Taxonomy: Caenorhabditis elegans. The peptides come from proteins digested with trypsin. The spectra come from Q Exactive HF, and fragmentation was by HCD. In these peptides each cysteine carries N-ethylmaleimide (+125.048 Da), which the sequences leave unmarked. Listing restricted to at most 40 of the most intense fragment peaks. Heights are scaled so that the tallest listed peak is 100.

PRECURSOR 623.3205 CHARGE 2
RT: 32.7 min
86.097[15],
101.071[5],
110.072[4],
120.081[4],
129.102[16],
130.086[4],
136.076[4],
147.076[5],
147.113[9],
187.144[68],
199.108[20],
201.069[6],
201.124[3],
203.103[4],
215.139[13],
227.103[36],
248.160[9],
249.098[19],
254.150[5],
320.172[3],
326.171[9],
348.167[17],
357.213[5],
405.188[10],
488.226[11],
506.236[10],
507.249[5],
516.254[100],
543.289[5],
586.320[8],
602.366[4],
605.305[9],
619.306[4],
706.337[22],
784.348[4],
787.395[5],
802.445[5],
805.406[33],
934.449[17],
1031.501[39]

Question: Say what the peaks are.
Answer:
m/z 516.254: y9(2+)
m/z 187.144: a2
m/z 1031.501: y9
m/z 227.103: PE internal
m/z 805.406: y7
m/z 706.337: y6
m/z 199.108: PE-28 internal
m/z 934.449: y8
m/z 129.102: y1-18
m/z 86.097: imm. L/I
m/z 215.139: b2
m/z 147.113: y1
m/z 326.171: PEV internal
m/z 248.160: y2
m/z 101.071: imm. Q
m/z 507.249: y9-18(2+)
m/z 787.395: y7-18
m/z 619.306: y5
m/z 130.086: y1-17

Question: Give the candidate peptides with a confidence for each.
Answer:
* TIPEVSNQETK, probability 99%

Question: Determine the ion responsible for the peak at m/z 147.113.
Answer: Peak m/z 147.113 -> y1: the last residue (K), charge 1+.

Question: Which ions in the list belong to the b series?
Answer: b2.